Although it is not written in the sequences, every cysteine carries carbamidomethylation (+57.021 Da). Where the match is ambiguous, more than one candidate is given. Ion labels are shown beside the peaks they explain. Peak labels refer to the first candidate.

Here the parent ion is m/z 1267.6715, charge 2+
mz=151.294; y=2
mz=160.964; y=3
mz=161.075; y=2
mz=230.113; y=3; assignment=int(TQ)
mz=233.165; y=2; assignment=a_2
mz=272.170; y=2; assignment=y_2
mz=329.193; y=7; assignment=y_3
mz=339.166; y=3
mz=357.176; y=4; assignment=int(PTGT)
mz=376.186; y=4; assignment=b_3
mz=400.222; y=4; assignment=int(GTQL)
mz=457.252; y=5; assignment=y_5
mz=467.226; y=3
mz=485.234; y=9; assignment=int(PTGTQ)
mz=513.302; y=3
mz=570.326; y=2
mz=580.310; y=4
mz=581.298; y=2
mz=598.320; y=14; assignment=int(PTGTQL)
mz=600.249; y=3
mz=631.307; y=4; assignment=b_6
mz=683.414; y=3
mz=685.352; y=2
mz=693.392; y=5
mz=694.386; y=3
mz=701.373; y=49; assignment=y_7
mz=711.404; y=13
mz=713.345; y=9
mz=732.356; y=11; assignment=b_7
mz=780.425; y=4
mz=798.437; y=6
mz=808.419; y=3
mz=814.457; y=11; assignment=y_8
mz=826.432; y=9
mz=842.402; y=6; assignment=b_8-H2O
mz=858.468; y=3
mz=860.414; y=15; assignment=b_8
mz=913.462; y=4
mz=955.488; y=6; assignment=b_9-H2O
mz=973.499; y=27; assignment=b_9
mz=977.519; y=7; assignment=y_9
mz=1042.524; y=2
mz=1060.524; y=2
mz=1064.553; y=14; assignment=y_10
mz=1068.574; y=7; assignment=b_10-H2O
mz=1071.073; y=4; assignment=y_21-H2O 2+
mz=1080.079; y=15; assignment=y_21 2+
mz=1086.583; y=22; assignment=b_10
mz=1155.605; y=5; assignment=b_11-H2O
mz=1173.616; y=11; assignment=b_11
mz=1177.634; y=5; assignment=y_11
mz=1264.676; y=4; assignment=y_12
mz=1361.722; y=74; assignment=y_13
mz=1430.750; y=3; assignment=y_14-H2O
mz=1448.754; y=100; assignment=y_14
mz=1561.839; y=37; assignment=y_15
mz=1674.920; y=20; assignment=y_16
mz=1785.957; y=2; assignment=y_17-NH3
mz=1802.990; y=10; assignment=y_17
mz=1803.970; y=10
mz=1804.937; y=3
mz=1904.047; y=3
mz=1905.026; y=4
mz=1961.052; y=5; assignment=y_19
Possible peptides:
  FLDPTGTQLISPSLSYLPFGAGPR | confident, 99%
Mods: none
Molecular formula: C118H180N28O34
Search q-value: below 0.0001
Protein: Steroid 17-alpha-hydroxylase/17,20 lyase (CYP17A1, P05185)
Residues: 417-440
Organism: Bos taurus

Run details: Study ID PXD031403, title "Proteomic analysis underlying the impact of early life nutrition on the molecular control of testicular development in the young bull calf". Organism of origin: Bos taurus. Sample details: material: testes parenchyma. The digesting enzyme was trypsin. Data were collected with HCD fragmentation on Q Exactive.